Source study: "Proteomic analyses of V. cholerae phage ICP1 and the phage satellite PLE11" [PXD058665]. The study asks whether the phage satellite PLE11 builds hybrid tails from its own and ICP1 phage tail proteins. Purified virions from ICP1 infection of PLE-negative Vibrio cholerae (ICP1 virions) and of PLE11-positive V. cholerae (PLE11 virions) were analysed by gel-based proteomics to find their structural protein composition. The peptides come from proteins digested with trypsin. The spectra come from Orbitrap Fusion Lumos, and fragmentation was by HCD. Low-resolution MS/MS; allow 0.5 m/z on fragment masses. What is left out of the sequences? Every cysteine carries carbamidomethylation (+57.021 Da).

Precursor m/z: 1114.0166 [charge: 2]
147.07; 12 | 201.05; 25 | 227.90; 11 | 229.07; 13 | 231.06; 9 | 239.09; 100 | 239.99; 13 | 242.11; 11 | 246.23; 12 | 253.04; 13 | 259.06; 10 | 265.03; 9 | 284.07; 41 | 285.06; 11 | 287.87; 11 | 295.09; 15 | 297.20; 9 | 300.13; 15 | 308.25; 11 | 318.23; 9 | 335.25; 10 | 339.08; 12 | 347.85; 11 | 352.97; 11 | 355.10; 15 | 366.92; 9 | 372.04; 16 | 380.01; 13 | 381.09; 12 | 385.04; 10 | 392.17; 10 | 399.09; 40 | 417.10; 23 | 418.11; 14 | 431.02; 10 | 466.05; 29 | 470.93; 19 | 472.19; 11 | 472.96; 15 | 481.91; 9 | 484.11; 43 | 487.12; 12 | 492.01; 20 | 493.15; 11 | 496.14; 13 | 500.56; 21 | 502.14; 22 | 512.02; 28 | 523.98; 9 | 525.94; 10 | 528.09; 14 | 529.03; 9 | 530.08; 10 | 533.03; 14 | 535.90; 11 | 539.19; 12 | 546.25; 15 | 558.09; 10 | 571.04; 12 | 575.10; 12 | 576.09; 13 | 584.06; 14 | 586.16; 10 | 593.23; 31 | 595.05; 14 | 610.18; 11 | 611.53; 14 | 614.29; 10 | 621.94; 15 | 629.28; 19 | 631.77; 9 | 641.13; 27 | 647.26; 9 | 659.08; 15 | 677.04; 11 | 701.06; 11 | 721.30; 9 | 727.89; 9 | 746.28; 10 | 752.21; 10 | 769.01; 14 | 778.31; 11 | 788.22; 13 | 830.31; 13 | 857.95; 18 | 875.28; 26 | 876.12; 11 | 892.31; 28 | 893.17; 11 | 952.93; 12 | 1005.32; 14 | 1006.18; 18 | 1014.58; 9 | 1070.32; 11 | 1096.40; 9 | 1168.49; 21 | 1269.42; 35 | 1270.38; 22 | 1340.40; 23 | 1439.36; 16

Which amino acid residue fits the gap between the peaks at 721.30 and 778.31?
A gap of 57.01 fits glycine (G), residue mass 57.02.

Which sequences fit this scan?
EGDDIEEVATYINGQTDMVK 98%

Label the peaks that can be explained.
- y(1), 147.07
- y(2), 246.23
- y(4), 492.01
- y(5), 593.23
- y(6), 721.30
- y(7), 778.31
- y(8), 892.31
- y(9), 1005.32
- y(10), 1168.49
- y(11), 1269.42
- y(12), 1340.40
- b(4), 417.10
- b(5), 530.08
- b(6), 659.08
- b(7), 788.22
- y(5)-H2O, 575.10
- y(8)-NH3, 875.28
- b(3)-H2O, 284.07
- b(4)-H2O, 399.09
- b(5)-H2O, 512.02
- b(6)-H2O, 641.13
- a(5), 502.14
- y(8)-NH3 iso1, 876.12
- y(8) iso1, 893.17
- y(11) iso1, 1270.38

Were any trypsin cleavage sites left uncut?
There are none.